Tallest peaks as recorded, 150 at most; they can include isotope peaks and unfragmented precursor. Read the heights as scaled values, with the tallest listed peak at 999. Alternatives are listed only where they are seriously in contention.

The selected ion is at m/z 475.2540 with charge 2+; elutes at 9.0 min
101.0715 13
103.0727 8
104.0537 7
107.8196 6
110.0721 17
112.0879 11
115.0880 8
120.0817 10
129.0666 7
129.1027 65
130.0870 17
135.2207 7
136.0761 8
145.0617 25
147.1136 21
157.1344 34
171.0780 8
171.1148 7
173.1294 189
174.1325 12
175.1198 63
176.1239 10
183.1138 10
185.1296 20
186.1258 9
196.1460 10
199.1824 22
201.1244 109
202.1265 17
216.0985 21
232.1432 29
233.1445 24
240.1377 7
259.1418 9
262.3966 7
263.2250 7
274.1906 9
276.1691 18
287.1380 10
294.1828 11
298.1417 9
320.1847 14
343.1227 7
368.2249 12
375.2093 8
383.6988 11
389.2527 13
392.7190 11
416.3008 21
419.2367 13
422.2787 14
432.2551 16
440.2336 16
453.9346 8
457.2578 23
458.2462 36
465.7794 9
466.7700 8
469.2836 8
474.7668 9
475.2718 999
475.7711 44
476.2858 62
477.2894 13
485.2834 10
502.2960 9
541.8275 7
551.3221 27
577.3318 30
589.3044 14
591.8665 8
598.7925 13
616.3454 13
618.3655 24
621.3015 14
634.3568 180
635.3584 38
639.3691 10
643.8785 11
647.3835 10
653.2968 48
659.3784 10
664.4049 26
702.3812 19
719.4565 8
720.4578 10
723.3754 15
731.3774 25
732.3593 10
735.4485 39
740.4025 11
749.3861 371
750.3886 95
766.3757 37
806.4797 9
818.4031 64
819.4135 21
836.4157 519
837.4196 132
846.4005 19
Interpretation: ISDGTSLTR
Est. probability: 99%
Modified residues: none
Chemical formula: C38H68N12O16
Monoisotopic mass: 948.4876 Da
Mass error: +6.1 ppm
Matched intensity: 47%
Source protein: Type III restriction enzyme, res subunit (DEACI_1511, A0A8S0W2P7)
Neutral mass: 948.493 Da
Fragment annotation: 175.1198 [y_1], 276.1691 [y_2], 389.2527 [y_3], 577.3318 [y_5], 634.3568 [y_6], 749.3861 [y_7], 836.4157 [y_8], 201.1244 [b_2], 259.1418 [y_2-NH3], 616.3454 [y_6-H2O], 731.3774 [y_7-H2O], 732.3593 [y_7-NH3], 818.4031 [y_8-H2O], 183.1138 [b_2-H2O], 298.1417 [b_3-H2O], 173.1294 [a_2], 112.0879 [immonium R-NH3], 174.1325 [a_2 isotope], 176.1239 [y_1 isotope], 202.1265 [b_2 isotope], 635.3584 [y_6 isotope], 750.3886 [y_7 isotope], 819.4135 [y_8-H2O isotope], 837.4196 [y_8 isotope]

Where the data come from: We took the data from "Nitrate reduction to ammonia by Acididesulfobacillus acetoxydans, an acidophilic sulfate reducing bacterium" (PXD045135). Species: Acididesulfobacillus acetoxydans. The protein sample was treated with trypsin for digestion. The peptide ions were fragmented by HCD; the mass spectrometer was Orbitrap Exploris 480.